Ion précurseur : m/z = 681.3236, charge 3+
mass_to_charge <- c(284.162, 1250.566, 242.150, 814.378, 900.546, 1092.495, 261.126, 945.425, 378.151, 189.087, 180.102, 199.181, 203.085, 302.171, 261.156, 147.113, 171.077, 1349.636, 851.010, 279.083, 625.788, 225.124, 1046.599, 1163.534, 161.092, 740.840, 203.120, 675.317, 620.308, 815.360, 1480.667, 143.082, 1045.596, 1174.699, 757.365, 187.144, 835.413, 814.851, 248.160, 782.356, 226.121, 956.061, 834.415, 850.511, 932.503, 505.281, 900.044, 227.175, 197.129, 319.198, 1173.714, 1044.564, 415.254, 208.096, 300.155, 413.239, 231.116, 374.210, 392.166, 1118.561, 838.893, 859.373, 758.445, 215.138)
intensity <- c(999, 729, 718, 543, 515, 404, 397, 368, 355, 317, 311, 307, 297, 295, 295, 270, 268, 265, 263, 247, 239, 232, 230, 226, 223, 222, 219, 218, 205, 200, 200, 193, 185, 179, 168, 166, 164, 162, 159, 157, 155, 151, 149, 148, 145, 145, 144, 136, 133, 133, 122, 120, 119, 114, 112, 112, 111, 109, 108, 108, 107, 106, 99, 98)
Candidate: STLLM[Oxidation]MVSAFMGHDLMNK
Match confidence: good
Modified residues: oxidation on M5
Matched intensity: 60%
Protein: S-adenosylmethionine:tRNA ribosyltransferase-isomerase (queA, A0A1H4JHN1)
Order not fixed by the main ion series: S1-T2, L15-M16
Peak annotations:
| m/z | ion |
|---|---|
| 147.113 | y1 |
| 261.156 | y2 |
| 505.281 | y4 |
| 620.308 | y5 |
| 757.365 | y6 |
| 814.378 | y7 |
| 945.425 | y8 |
| 1092.495 | y9 |
| 1163.534 | y10 |
| 1250.566 | y11 |
| 625.788 | y11(2+) |
| 1349.636 | y12 |
| 675.317 | y12(2+) |
| 1480.667 | y13 |
| 740.840 | y13(2+) |
| 189.087 | b2 |
| 302.171 | b3 |
| 415.254 | b4 |
| 171.077 | b2-18 |
| 284.162 | b3-18 |
| 161.092 | a2 |
| 187.144 | internal-TL-28 |
| 197.129 | internal-TL-18 |
| 199.181 | internal-LL-28 |
| 203.120 | internal-MV-28 |
| 215.138 | internal-TL |
| 227.175 | internal-LL |
| 231.116 | internal-MV |
| 261.126 | internal-LM[Oxidation] |
| 279.083 | internal-M[Oxidation]M |
| 374.210 | internal-LLM[Oxidation] |
| 378.151 | internal-M[Oxidation]MV |
| 392.166 | internal-LM[Oxidation]M |

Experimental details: Sample source (organism): Maribacter sp. MAR_2009_72. Conditions of this sample: strain: MAR_2009_72 (DSM 29384); material: cells; medium: HaHa_100V with 0.3 g/L casamino acids; treatment: galactose; dose: 2 g/L; time: harvest at OD600 0.25. Enzymatic digestion was performed using trypsin. For these measurements the instrument was Q Exactive HF and fragmentation was done by HCD.